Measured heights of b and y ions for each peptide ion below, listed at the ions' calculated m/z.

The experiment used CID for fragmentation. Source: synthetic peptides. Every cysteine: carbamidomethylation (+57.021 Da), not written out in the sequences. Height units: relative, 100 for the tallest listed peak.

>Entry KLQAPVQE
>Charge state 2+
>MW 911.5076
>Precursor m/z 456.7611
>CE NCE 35
148.060 (27.0) <y1>
242.186 (5.0) <b2>
276.119 (26.0) <y2>
319.205 (4.0) <b6++>
370.245 (52.0) <b3>
375.187 (13.0) <y3>
383.235 (64.0) <b7++>
441.282 (79.0) <b4>
472.240 (65.0) <y4>
538.335 (3.0) <b5>
543.277 (54.0) <y5>
637.403 (62.0) <b6>
671.336 (4.0) <y6>
765.462 (100.0) <b7>

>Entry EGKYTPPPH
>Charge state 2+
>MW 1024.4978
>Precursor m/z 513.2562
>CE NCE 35
253.130 (13.3) <y2>
350.182 (13.3) <y3>
420.224 (33.3) <y7++>
435.721 (6.7) <b8++>
447.235 (100.0) <y4>
448.735 (33.3) <y8++>
478.230 (13.3) <b4>
548.283 (20.0) <y5>
579.277 (33.3) <b5>
711.346 (20.0) <y6>
870.436 (6.7) <b8>

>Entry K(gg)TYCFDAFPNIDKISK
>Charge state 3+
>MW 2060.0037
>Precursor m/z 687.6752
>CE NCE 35
234.145 (4.0) <y2>
238.166 (2.0) <y4++>
295.679 (2.0) <y5++>
344.193 (10.0) <b2>
347.229 (4.0) <y3>
407.681 (3.0) <b5++>
409.243 (6.0) <y7++>
457.769 (86.0) <y8++>
465.195 (5.0) <b6++>
475.324 (9.0) <y4>
500.713 (11.0) <b7++>
507.256 (4.0) <b3>
531.303 (30.0) <y9++>
566.822 (27.0) <y10++>
574.247 (17.0) <b8++>
590.351 (12.0) <y5>
622.774 (8.0) <b9++>
624.335 (9.0) <y11++>
667.287 (26.0) <b4>
679.795 (12.0) <b10++>
697.869 (4.0) <y12++>
703.435 (11.0) <y6>
736.337 (3.0) <b11++>
777.885 (10.0) <y13++>
793.851 (5.0) <b12++>
814.355 (7.0) <b5>
817.478 (19.0) <y7>
857.898 (7.0) <b13++>
859.416 (34.0) <y14++>
909.940 (12.0) <y15++>
914.531 (100.0) <y8>
929.382 (13.0) <b6>
957.956 (7.0) <b15++>
1000.419 (30.0) <b7>
1061.599 (7.0) <y9>
1132.636 (4.0) <y10>
1147.488 (28.0) <b8>
1247.663 (2.0) <y11>

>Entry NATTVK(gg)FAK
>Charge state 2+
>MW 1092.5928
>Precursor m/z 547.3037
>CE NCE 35
186.087 (21.0) <b2>
218.150 (7.0) <y2>
287.135 (13.0) <b3>
304.182 (1.0) <y4++>
353.716 (5.0) <y5++>
365.218 (32.0) <y3>
388.183 (7.0) <b4>
404.240 (17.0) <y6++>
438.732 (7.0) <b7++>
454.764 (51.0) <y7++>
474.251 (5.0) <b8++>
487.251 (14.0) <b5>
490.282 (68.0) <y8++>
607.356 (50.0) <y4>
706.425 (38.0) <y5>
729.389 (14.0) <b6>
807.472 (74.0) <y6>
876.457 (7.0) <b7>
908.520 (100.0) <y7>
947.495 (29.0) <b8>
979.557 (4.0) <y8>

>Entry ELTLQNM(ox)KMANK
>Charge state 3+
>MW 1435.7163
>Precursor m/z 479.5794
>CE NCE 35
147.113 (2.0) <y1>
232.120 (2.0) <y4++>
243.134 (2.0) <b2>
369.685 (4.0) <y6++>
426.707 (45.0) <y7++>
457.266 (2.0) <b4>
490.736 (100.0) <y8++>
547.278 (32.0) <y9++>
588.791 (11.0) <b10++>
597.802 (34.0) <y10++>
645.813 (1.0) <b11++>
654.344 (6.0) <y11++>
699.367 (2.0) <b6>

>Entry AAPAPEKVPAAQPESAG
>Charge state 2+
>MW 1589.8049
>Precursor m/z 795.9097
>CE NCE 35
311.171 (4.0) <b4>
460.204 (46.0) <y5>
537.267 (1.0) <b6>
566.311 (3.0) <b12++>
588.262 (9.0) <y6>
640.828 (25.0) <y13++>
659.299 (3.0) <y7>
665.362 (3.0) <b7>
679.359 (7.0) <b14++>
722.875 (13.0) <b15++>
724.873 (100.0) <y15++>
758.394 (40.0) <b16++>
764.430 (36.0) <b8>
827.389 (41.0) <y9>
861.483 (4.0) <b9>
926.458 (2.0) <y10>
932.520 (5.0) <b10>
1003.557 (16.0) <b11>
1054.553 (2.0) <y11>
1131.616 (76.0) <b12>
1280.648 (18.0) <y13>
1351.685 (1.0) <y14>

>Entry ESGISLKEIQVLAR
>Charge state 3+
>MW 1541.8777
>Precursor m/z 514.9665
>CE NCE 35
175.119 (3.0) <y1>
217.082 (2.0) <b2>
229.658 (7.0) <y4++>
246.156 (15.0) <y2>
274.103 (1.0) <b3>
293.687 (10.0) <y5++>
350.229 (7.0) <y6++>
358.203 (2.0) <b7++>
359.240 (47.0) <y3>
387.187 (6.0) <b4>
414.751 (5.0) <y7++>
422.724 (6.0) <b8++>
458.309 (80.0) <y4>
474.219 (3.0) <b5>
479.266 (45.0) <b9++>
535.340 (26.0) <y9++>
543.295 (8.0) <b10++>
578.856 (100.0) <y10++>
586.367 (45.0) <y5>
587.304 (15.0) <b6>
592.830 (5.0) <b11++>
635.398 (10.0) <y11++>
649.372 (9.0) <b12++>
663.909 (25.0) <y12++>
699.451 (12.0) <y6>
707.425 (6.0) <y13++>
715.398 (7.0) <b7>
828.494 (5.0) <y7>
844.441 (3.0) <b8>
956.589 (1.0) <y8>
957.525 (1.0) <b9>
1069.673 (2.0) <y9>

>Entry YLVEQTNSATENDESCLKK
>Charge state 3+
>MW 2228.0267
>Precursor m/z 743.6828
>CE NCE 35
277.155 (8.0) <b2>
376.223 (3.0) <b3>
505.266 (2.0) <b4>
612.282 (2.0) <y10++>
633.324 (2.0) <b5>
647.801 (2.0) <y11++>
691.317 (3.0) <y12++>
734.372 (6.0) <b6>
798.862 (16.0) <y14++>
862.891 (19.0) <y15++>
927.413 (50.0) <y16++>
976.947 (100.0) <y17++>
993.467 (1.0) <y8>
1033.489 (4.0) <y18++>